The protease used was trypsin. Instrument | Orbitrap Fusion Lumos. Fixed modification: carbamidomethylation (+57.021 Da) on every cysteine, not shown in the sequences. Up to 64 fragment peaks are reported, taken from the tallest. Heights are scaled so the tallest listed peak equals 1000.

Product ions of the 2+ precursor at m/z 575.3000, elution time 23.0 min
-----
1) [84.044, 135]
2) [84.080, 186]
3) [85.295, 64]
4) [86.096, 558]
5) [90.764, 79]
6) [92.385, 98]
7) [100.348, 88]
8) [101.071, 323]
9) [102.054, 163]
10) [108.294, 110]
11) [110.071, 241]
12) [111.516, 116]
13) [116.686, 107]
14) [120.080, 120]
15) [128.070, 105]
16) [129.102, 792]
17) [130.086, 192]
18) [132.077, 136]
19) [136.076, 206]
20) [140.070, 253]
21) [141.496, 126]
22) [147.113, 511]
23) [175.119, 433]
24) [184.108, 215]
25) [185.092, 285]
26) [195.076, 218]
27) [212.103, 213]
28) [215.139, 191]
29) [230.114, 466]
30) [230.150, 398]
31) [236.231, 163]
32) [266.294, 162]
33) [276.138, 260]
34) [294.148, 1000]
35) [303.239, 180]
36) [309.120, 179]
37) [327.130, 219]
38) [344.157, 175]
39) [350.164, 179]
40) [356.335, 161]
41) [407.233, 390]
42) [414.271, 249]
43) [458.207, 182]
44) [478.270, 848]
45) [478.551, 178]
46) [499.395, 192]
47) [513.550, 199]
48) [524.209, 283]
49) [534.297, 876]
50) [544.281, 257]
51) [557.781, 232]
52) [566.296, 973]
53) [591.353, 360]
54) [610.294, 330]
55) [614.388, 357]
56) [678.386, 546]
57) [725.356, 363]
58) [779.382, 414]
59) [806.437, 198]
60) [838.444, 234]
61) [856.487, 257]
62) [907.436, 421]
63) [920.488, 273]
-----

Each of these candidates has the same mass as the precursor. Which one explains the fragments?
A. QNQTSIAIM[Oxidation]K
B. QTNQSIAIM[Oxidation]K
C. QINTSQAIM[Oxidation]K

B fits best.

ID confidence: 99%
Explained peaks: immonium Q-NH3 84.044; immonium K-NH3 84.080; immonium L/I 86.096; a1 101.071; y1-H2O 129.102; y1-NH3 130.086; y1 147.113; b2-H2O 212.103; b2 230.114; y2-CH4SO 230.150; y2-H2O 276.138; y2 294.148; b3-NH3 327.130; b3 344.157; y3 407.233; y4-CH4SO 414.271; y4 478.270; parent-H2O++ 566.296; y5 591.353; y6-CH4SO 614.388; y6 678.386; b7-H2O 725.356; y7 806.437; b8-H2O 838.444; y8-CH4SO 856.487; y8 920.488